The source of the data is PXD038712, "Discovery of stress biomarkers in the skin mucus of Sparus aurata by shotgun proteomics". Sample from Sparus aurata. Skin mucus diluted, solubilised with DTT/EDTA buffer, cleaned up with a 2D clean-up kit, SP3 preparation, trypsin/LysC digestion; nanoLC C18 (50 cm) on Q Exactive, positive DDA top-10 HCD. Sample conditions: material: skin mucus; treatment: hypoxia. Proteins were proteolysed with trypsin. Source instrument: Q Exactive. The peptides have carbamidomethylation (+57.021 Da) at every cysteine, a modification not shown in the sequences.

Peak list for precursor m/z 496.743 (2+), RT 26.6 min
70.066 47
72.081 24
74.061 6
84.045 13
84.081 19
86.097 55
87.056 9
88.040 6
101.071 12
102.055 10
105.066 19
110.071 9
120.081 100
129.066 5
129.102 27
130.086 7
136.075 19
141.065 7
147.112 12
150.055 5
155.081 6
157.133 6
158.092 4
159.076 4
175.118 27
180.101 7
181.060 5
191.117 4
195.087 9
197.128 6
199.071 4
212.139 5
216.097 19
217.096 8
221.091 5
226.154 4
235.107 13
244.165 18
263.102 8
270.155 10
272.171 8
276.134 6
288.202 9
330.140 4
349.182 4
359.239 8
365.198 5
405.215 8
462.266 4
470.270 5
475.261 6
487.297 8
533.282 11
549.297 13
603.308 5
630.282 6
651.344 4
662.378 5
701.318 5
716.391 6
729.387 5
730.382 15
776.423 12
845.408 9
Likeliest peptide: FDNEQAIR (confident)
PTMs: none
Monoisotopic mass: 991.4723 Da
Bonds covered: 6 of 7
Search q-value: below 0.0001
Source protein: Keratin 18b (LOC115584132, A0A671XAV3)
Protein's organism: Sparus aurata
Residues the ladder does not order: N3-E4
Ions assigned: immonium E-H2O at 84.045, immonium L/I at 86.097, immonium N at 87.056, immonium D at 88.040, immonium Q at 101.071, immonium E at 102.055, immonium F at 120.081, y1-NH3 at 158.092, y1 at 175.118, a2 at 235.107, b2 at 263.102, y2 at 288.202, y3 at 359.239, y4-NH3 at 470.270, y4 at 487.297, y6 at 730.382, y7 at 845.408